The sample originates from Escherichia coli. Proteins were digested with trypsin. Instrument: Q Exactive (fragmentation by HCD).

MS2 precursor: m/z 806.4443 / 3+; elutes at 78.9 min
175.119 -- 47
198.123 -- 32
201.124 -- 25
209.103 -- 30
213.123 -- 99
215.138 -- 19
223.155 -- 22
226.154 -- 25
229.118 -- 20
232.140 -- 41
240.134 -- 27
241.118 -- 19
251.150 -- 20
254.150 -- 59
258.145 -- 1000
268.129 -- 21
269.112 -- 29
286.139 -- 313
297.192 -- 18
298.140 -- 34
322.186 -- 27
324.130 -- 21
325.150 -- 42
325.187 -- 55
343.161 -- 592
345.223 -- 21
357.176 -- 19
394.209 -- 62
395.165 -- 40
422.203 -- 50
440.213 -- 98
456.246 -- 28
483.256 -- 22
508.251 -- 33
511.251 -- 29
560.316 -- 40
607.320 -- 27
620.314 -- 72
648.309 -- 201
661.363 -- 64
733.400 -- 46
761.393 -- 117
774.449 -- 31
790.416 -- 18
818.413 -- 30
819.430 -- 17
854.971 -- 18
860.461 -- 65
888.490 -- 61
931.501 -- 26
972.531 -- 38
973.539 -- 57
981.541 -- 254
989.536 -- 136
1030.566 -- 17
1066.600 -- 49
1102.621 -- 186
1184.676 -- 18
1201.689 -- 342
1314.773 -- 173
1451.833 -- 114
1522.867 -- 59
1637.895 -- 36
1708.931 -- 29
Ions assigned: y1 +R (175.119) | y2 +G (232.140) | y3 +I (345.223) | y5 +SQ (560.316) | y6 +T (661.363) | y7 +L (774.449) | y8 +N (888.490) | y9 +T (989.536) | y10 +L (1102.621) | y11 +V (1201.689) | y12 +I (1314.773) | y13 +H (1451.833) | y14 +A (1522.867) | y15 +D (1637.895) | y16 +A (1708.931) | y16^2+ (854.971) | y19^2+ +PGV (981.541) | y21^2+ +GL (1066.600) | b2 +[Carbamidomethyl]-DI (286.139) | b3 +G (343.161) | b4 +L (456.246) | y19-H2O^2+ (972.531) | b2-H2O (268.129) | b3-H2O (325.150) | a2 (258.145) | int AH (209.103) | int LT (215.138) | int HI-CO (223.155) | int HI (251.150) | int PGV (254.150) | int AHI (322.186) | int DAH (324.130) | int GLPG (325.187) | int VADA (357.176) | int ADAH (395.165) | int PGVAD (440.213) | int PGVADA (511.251)
ID: [Carbamidomethyl]-DIGLPGVADAHIVLTNLTSQIGR
Estimated confidence: fair
Could also be: D[Carbamidomethyl]IGLPGVADAHIVLTNLTSQIGR (speculative)
The fragments leave the site open.
Precursor neutral mass: 2416.311 Da